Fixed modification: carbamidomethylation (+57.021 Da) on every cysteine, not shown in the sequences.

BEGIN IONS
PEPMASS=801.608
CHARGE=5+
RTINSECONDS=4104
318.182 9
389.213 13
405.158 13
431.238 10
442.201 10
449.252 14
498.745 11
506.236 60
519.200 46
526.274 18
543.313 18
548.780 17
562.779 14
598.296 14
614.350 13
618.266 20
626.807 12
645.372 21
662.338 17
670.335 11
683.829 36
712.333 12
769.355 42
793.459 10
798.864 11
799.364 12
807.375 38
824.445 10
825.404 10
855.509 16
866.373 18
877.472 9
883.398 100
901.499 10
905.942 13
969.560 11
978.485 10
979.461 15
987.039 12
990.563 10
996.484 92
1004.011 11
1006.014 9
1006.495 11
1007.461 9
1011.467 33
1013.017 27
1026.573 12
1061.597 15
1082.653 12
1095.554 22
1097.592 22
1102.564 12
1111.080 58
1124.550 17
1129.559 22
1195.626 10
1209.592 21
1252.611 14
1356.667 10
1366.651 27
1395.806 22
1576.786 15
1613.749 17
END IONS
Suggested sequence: GIPLWQHYADIAGNPIPHTLPVPCFNVINGGEHAGNK (confidence 0.85); none of these (confidence 0.15)
Elemental formula: C182H271N51O50S
Backbone bonds with an ion: 12 of 36
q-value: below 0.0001
Organism: Phaeodactylum tricornutum
Measured neutral mass: 4003.004 Da
Order taken from the database: G1-I16, P17-V22, G31-E32, A34-K37
Peak labels:
389.213	y4
405.158	internal PCF
442.201	y9(2+)
449.252	internal IPHT
498.745	y10(2+)
506.236	y14(3+)
519.200	internal PCFN
526.274	y5
618.266	internal PCFNV
645.372	internal PHTLPV
662.338	internal PLWQH
712.333	y7
769.355	y8
798.864	y15-17(2+)
799.364	y15-17(2+) iso1
807.375	y15(2+)
825.404	internal PLWQHY
866.373	y9-17
883.398	y9
978.485	b8-17
979.461	y10-17
996.484	y10
1095.554	y11
1129.559	y21(2+)
1209.592	y12
1356.667	y13
1613.749	y15

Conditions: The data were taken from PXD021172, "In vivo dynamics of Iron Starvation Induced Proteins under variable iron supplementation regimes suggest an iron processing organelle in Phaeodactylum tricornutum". The sample derives from Phaeodactylum tricornutum. Enzymatic digestion was performed using trypsin. The instrument used was Q Exactive Plus.